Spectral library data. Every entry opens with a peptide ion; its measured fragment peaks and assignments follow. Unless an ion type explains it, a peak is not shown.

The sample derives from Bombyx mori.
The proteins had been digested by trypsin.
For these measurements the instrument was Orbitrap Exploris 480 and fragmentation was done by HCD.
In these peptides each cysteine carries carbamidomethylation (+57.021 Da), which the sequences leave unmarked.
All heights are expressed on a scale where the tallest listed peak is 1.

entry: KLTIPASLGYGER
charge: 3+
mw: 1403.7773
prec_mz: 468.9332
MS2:
852.428 <0.05> <y(8)>
781.384 <0.15> <y(7)>
711.443 <0.16> <b(7)>
693.433 <0.17> <b(7)-H2O>
683.443 <0.03> <a(7)>
624.408 <0.10> <b(6)>
581.268 <1.00> <y(5)>
564.238 <0.06> <y(5)-NH3>
524.247 <0.22> <y(4)>
456.319 <0.34> <b(4)>
438.306 <0.06> <b(4)-H2O>
428.321 <0.07> <a(4)>
361.184 <0.27> <y(3)>
344.157 <0.08> <y(3)-NH3>
278.115 <0.03> <int GYG>
277.189 <0.03> <b(5)++>
262.628 <0.05> <y(4)++>
258.146 <0.03> <int SLG>
256.130 <0.08> <int PAS>
242.187 <0.03> <b(2)>
238.119 <0.10> <int PAS-H2O>
221.094 <0.05> <int GY>
215.137 <0.05> <int LT>
201.124 <0.04> <int SL>
197.129 <0.06> <int LT-H2O>
193.097 <0.14> <int GY-CO>
187.144 <0.05> <int LT-CO>
187.071 <0.05> <int GE>
175.119 <0.34> <y(1)>
173.129 <0.12> <int SL-CO>
171.113 <0.04> <int LG>
169.097 <0.07> <int PA>
159.076 <0.03> <int AS>
158.092 <0.09> <y(1)-NH3>
Estimated confidence: high, 99%

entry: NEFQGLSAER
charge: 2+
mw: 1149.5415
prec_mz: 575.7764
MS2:
907.465 <0.68> <y(8)>
760.396 <0.63> <y(7)>
743.371 <0.26> <y(7)-NH3>
742.384 <0.09> <y(7)-H2O>
632.338 <1.00> <y(6)>
615.311 <0.06> <y(6)-NH3>
462.231 <0.35> <y(4)>
391.162 <0.21> <b(3)>
375.202 <0.08> <y(3)>
333.156 <0.05> <int FQG>
244.093 <0.57> <b(2)>
226.082 <0.24> <b(2)-H2O>
216.098 <0.59> <a(2)>
186.088 <0.05> <int QG>
175.119 <0.41> <y(1)>
171.113 <0.08> <int GL>
158.092 <0.07> <y(1)-NH3>
143.118 <0.06> <int GL-CO>
120.081 <0.79> <imm(F)>
Estimated confidence: high, 99%

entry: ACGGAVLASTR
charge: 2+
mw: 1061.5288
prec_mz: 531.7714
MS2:
991.495 <0.02> <y(10)>
831.469 <1.00> <y(9)>
814.448 <0.03> <y(9)-NH3>
813.461 <0.02> <y(9)-H2O>
774.448 <0.18> <y(8)>
717.426 <0.10> <y(7)>
646.390 <0.25> <y(6)>
547.320 <0.33> <y(5)>
496.254 <0.02> <y(10)++>
487.248 <0.02> <y(10)-H2O++>
434.237 <0.18> <y(4)>
417.209 <0.02> <y(4)-NH3>
417.156 <0.03> <b(5)>
389.162 <0.02> <a(5)>
363.200 <0.07> <y(3)>
346.173 <0.02> <y(3)-NH3>
346.120 <0.10> <b(4)>
318.124 <0.03> <a(4)>
289.096 <0.02> <b(3)>
285.156 <0.04> <int GGAV>
276.167 <0.02> <y(2)>
275.081 <0.08> <int CGG>
259.140 <0.02> <y(2)-NH3>
232.075 <0.19> <b(2)>
218.060 <0.03> <int CG>
204.080 <0.17> <a(2)>
186.087 <0.02> <int GGA>
175.120 <0.10> <y(1)>
158.092 <0.02> <y(1)-NH3>
133.043 <0.07> <imm(C(cam))>
Estimated confidence: high, 99%